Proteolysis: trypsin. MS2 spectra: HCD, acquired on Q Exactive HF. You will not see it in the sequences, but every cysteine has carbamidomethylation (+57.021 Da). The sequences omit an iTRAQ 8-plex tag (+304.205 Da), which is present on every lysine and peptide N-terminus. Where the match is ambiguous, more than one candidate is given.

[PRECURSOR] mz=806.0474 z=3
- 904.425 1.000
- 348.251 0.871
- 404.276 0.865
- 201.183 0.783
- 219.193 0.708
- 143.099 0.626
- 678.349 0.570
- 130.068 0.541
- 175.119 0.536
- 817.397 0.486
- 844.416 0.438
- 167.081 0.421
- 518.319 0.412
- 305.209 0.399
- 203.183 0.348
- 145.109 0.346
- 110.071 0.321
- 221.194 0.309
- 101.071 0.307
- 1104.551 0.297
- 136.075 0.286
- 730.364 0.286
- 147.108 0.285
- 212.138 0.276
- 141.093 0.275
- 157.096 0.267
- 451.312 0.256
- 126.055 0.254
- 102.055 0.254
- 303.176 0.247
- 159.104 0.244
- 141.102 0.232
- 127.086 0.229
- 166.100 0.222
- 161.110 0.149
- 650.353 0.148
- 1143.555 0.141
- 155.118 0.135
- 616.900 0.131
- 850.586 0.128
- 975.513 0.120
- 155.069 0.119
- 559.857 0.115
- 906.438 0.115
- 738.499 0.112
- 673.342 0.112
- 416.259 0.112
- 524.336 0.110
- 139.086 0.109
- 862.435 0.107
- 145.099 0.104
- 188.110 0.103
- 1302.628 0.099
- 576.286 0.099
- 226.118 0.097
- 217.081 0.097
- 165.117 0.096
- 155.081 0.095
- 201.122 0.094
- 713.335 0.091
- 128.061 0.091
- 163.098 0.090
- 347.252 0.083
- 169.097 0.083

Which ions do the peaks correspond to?
y1 +R = 175.119; y2 +Q = 303.176; y3 +I = 416.259; y4 +C = 576.286; y5 +P = 673.342; y6 +G = 730.364; y7 +S = 817.397; y8 +S = 904.425; b1 +V = 404.276; b2 +N = 518.319; b3 +C = 678.349; b5 +PS = 862.435; b6 +L = 975.513; b7 +E = 1104.551; y6-17 = 713.335; y11-98 = 1143.555; b5-18 = 844.416; a3 = 650.353; Q immonium = 101.071; E immonium = 102.055; cleaved tag = 305.209

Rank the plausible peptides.
#1 VNCPSLEAGS(ph)ISSGPCIQR [98%]